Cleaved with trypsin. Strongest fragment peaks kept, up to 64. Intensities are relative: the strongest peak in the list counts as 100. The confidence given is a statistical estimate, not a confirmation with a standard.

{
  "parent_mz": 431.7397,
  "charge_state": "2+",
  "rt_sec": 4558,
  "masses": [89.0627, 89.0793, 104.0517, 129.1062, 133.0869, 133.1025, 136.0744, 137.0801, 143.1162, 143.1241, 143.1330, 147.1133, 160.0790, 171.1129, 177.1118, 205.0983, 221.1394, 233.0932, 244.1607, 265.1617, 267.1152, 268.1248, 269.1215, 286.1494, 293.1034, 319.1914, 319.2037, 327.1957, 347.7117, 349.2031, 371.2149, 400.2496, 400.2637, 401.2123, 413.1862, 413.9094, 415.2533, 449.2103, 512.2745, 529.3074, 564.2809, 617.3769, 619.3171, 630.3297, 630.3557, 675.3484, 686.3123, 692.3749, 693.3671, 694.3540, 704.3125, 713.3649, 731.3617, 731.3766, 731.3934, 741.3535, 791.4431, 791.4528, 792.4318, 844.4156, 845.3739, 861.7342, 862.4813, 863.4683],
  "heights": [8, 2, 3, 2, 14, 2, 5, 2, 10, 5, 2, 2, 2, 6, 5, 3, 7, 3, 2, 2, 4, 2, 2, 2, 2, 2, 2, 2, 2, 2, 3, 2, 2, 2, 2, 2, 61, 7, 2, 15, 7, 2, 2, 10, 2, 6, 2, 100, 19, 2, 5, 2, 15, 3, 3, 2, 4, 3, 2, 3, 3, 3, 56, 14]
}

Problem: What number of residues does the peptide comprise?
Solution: Length: 7 residues.

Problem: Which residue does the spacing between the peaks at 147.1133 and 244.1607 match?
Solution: The observed gap, 97.0474, agrees with the residue mass of proline (P), 97.0528.

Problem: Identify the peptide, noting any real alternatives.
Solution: AVYERPK
Assignment confidence: 0.99
Other possibilities: n/a

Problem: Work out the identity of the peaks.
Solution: 136.0744 (Y immonium), 143.1162 (a2+), 147.1133 (y1+), 171.1129 (b2+), 244.1607 (y2+), 265.1617 (y4++), 400.2637 (y3+), 512.2745 (y4-NH3+), 529.3074 (y4+), 619.3171 (b5+), 675.3484 (y5-NH3+), 692.3749 (y5+), 791.4431 (y6+), 862.4813 (p+)

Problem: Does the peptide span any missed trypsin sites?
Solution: The peptide contains none.

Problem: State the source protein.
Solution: Competence protein (BB468_07535, A0AB36S1W2, Helicobacter pylori), residues 365 to 371; it is shared, with other genes numbering 14.

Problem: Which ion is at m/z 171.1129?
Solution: At m/z 171.1129 the ion is b2+, which denotes the first 2 residues (AV), charge 1+.

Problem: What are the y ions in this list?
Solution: y1, y2, y3, y4, y5 and y6.